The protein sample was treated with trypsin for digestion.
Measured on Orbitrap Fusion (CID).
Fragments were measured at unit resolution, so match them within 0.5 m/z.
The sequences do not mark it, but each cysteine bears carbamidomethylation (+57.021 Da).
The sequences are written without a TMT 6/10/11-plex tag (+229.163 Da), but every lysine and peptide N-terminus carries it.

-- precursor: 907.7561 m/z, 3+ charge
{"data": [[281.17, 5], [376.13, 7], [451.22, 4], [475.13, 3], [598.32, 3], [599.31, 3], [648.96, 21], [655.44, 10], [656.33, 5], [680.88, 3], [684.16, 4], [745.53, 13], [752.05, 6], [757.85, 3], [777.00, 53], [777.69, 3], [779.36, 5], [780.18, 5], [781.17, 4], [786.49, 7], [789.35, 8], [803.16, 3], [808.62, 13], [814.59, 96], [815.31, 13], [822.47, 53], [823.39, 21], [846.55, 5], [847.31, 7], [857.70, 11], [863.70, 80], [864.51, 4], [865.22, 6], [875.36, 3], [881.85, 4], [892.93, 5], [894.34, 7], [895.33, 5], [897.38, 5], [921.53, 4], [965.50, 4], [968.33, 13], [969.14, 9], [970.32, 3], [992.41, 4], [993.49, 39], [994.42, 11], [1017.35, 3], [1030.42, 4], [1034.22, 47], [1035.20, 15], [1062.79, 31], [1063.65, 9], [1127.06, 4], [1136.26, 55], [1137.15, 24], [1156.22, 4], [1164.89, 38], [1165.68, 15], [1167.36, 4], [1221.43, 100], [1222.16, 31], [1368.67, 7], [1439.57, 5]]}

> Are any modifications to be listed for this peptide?
None to report.

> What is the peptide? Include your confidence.
VEAKEESEESDEDMGFGLFD
Estimated confidence: 0.99

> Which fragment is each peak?
mz,ion
281.17,y2+
376.13,y3-H2O+
451.22,y4+
598.32,y5+
655.44,y6+
656.33,y6+ isotope
680.88,b8++
745.53,b9++
786.49,y7+
846.55,b11++
968.33,b13++
1030.42,y9+
1034.22,b14++
1062.79,b15++
1127.06,b16-H2O++
1136.26,b16++
1164.89,b17++
1221.43,b18++